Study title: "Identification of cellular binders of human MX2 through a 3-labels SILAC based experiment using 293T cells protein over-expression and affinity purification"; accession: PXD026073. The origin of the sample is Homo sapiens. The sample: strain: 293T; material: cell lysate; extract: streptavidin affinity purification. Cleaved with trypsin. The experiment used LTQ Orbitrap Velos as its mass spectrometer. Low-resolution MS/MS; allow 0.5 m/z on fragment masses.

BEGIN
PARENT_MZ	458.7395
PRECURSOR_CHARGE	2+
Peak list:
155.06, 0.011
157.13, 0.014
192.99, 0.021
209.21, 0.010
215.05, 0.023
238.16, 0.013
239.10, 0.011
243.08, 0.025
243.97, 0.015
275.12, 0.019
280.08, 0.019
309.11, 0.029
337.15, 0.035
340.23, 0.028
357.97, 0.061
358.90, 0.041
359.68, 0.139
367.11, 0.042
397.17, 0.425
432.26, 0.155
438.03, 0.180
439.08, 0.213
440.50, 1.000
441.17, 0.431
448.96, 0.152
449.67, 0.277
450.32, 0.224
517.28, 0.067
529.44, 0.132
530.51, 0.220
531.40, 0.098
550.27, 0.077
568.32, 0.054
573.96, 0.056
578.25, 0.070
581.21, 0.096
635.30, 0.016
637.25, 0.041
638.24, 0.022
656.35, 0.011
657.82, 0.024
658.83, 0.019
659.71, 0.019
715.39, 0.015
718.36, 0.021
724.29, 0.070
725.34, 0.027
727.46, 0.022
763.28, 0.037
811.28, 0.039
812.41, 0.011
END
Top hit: R(+10)AAVAASSSS
Confidence: 99%
Alternative assignments: none close
Error: -0.5 ppm; Residues the ladder does not order: R1-A3, V4-A5
Fragment matches:
mz,ion
192.99,y2
309.11,b3
367.11,y4
397.17,b9-H2O 2+
438.03,y5
449.67,parent-H2O 2+
550.27,b6
637.25,b7
638.24,b7 isotope
724.29,b8
725.34,b8 isotope
811.28,b9
812.41,b9 isotope